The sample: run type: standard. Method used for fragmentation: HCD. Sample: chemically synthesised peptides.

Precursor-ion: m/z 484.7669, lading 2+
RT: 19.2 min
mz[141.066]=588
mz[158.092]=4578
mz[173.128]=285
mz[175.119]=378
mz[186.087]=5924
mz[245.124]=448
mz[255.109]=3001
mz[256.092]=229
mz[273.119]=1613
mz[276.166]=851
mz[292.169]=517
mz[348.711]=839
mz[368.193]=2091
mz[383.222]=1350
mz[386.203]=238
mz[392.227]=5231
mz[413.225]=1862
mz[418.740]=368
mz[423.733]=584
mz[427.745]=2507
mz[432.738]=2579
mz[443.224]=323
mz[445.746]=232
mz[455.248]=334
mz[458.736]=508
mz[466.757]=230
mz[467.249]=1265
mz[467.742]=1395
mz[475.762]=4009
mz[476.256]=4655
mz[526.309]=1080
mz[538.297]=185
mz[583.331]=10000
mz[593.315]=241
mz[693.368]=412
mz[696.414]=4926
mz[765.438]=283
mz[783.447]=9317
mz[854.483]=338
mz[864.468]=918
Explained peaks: a2+ at 158.092, y1+ at 175.119, b2+ at 186.087, a3+ at 245.124, b3-H2O+ at 255.109, b3-NH3+ at 256.092, b3+ at 273.119, y2+ at 276.166, y5++ at 292.169, y6++ at 348.711, b4-H2O+ at 368.193, y7-H2O++ at 383.222, b4+ at 386.203, y7++ at 392.227, y3+ at 413.225, y8-H2O++ at 418.740, y8++ at 427.745, b5+ at 443.224, precursor-H2O++ at 475.762, precursor-NH3++ at 476.256, y4+ at 526.309, b6-H2O+ at 538.297, y5+ at 583.331, b7+ at 693.368, y6+ at 696.414, y7-H2O+ at 765.438, y7+ at 783.447, y8+ at 854.483
Candidate sequences:
* NASIGLHTR - 99%
Modified residues: none
Molecular formula: C40H69N15O13
Precursor mass error: -0.7 ppm
Matched intensity: 88%
Cleavages seen: 8 of 8
Precursor neutral mass: 967.519 Da